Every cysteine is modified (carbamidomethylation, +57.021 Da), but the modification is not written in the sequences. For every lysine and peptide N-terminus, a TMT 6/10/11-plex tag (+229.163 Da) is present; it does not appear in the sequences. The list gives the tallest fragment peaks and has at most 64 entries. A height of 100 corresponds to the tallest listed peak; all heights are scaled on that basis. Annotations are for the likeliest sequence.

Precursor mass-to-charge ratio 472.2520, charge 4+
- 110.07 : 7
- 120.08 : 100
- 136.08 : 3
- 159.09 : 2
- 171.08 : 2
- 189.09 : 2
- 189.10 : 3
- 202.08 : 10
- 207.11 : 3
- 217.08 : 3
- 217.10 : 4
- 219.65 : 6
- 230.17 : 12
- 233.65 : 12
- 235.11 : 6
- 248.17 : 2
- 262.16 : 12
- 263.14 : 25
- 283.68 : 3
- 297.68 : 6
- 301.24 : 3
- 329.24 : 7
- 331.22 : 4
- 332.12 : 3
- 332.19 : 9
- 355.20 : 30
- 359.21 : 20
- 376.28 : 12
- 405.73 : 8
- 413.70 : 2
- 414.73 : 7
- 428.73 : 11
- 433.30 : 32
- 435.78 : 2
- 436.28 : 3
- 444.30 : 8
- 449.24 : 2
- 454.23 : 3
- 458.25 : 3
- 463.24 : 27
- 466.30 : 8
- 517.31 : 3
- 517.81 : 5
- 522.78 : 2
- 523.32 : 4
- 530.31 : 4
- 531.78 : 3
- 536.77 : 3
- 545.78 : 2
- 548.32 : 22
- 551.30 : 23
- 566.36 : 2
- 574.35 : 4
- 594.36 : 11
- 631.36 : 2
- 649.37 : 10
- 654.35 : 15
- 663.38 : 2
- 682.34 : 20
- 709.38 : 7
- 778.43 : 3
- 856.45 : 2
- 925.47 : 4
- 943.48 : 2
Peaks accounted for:
mz,ion
376.28,y_1 +K
433.30,y_2 +G
548.32,y_3 +N(deam)
649.37,y_4 +T
682.34,y_10++
329.24,b_1 +V
466.30,b_2 +H
233.65,b_2++
523.32,b_3 +G
262.16,b_3++
594.36,b_4 +A
297.68,b_4++
709.38,b_5 +N(deam)
355.20,b_5++
856.45,b_6 +F
428.73,b_6++
943.48,b_7 +S
545.78,b_8++ +F
530.31,y_3-H2O
631.36,y_4-H2O
778.43,y_5-H2O
925.47,b_7-H2O
463.24,b_7-H2O++
536.77,b_8-H2O++
301.24,a_1
566.36,a_4
189.09,internal TN(deam)-CO
207.11,internal FS-CO
217.08,internal TN(deam)
217.10,internal FS-H2O
235.11,internal FS
110.07,H immonium
120.08,F immonium
230.17,intact tag
Proposed sequence: VHGAN(deam)FSFFTN(deam)GK (prob. 0.99)
Modifications: deamidation on N5 and deamidation on N11; Precursor error: +0.7 ppm; Explained intensity: 68%; Cleavages seen: 12 of 12; From protein: RNA ligase (ATP) (CRDW_34240, A0ABM8KAG8); Order not shown by the fragments: none

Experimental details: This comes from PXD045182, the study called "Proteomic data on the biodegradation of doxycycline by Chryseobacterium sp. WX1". Sample origin: Chryseobacterium sp. P567. Proteolytic enzyme: trypsin. Spectra were acquired by HCD fragmentation; the instrument was Orbitrap Exploris 480.